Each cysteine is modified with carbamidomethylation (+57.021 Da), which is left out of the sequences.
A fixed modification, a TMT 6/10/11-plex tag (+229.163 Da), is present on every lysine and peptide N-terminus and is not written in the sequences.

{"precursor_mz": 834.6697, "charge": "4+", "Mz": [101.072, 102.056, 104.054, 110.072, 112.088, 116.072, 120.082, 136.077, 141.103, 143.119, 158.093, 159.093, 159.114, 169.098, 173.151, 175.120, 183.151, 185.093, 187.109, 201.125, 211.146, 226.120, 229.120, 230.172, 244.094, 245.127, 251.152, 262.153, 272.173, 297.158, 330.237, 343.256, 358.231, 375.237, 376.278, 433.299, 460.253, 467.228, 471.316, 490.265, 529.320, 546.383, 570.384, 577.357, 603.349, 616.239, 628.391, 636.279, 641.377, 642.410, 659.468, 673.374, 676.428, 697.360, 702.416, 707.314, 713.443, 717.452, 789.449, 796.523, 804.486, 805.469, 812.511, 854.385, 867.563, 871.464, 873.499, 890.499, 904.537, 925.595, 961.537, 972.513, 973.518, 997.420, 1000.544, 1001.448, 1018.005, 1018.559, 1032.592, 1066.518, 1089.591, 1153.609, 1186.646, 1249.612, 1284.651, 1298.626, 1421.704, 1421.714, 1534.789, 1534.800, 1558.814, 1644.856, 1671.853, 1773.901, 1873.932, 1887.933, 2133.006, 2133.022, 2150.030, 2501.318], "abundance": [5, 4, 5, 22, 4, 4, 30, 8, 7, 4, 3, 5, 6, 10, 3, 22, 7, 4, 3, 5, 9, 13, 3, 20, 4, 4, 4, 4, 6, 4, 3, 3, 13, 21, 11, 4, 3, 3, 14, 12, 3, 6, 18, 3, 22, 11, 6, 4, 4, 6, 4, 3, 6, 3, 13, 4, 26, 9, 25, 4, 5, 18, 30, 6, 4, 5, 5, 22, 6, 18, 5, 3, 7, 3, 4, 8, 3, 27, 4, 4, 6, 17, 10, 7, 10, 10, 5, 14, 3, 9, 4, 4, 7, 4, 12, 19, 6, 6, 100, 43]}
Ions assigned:
101.072,immonium Q
104.054,immonium M
110.072,immonium H
112.088,immonium R-17
120.082,immonium F
141.103,internal PA-28
158.093,y1-17
159.114,internal SV-28
169.098,internal PA
175.120,y1
187.109,internal SV
201.125,internal LS
226.120,internal PAG
229.120,internal LD
230.172,whole tag
245.127,y2-17
251.152,internal HL
262.153,y2
297.158,internal PAGA
330.237,a1
358.231,b1
375.237,y3
467.228,internal LHTD
471.316,b2
490.265,y4
570.384,b3
603.349,y5
702.416,y6
717.452,b4
789.449,y7
804.486,b5
873.499,b6-18
890.499,y8
961.537,y9
1000.544,y10-18
1018.005,b15^2
1018.559,y10
1066.518,b16-18^2
1089.591,y11
1153.609,b8
1186.646,y12
1284.651,b9
1421.704,b10
1534.789,b11
1671.853,b12
1887.933,b14
2133.006,b16-17
2150.030,b16
Suggested sequence: QIVFSSFDMHLHTDFDPAGATSVLDLSR
P(correct): 99%
Other candidates: nothing close
PTMs: only the fixed ones
Error: +0.1 ppm
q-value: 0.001
Protein: oligopeptidase A (dcp, Q0KBW6)
Residues: 560-587
Species: Cupriavidus necator
Measured neutral mass: 3334.650 Da

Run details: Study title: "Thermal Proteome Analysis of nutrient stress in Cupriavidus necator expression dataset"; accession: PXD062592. The analysed material came from Cupriavidus necator H16. Recorded for this sample: strain: H16; material: cells. Proteolysis: trypsin. Spectrometer: Q Exactive. Fragments with a clear isotope pattern were recalculated as singly charged ions.